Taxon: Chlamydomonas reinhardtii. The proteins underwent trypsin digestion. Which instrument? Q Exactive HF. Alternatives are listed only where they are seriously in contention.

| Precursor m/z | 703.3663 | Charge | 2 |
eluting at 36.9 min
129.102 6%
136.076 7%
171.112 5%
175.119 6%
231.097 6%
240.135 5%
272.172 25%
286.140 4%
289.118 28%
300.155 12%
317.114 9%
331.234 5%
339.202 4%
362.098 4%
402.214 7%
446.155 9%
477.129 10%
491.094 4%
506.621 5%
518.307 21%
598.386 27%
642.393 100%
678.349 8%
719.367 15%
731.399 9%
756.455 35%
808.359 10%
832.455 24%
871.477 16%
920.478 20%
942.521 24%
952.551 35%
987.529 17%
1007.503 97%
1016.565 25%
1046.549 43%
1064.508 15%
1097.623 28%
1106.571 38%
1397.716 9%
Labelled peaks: y(1) +R = 175.119, y(6) = 642.393, y(8) +YD = 920.478, y(9) +S = 1007.503, y(10) +V = 1106.571, b(2) +LG = 171.112, b(3) +E = 300.155, int(GEV) = 286.140, Imm-Y = 136.076
Putative peptide: LGEVSYDPVLGTR (confidence 99%)
Chemical formula: C62H100N16O21
Calculated mass: 1404.7249 Da
Mass error: -4.9 ppm
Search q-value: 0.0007
Protein match: Uncharacterized protein (CHLRE_17g702250v5, A0A2K3CP03)
Location: 1149-1161
Organism: Chlamydomonas reinhardtii
Order not fixed by the main ion series: L1-G2, Y6-D7, P8-T12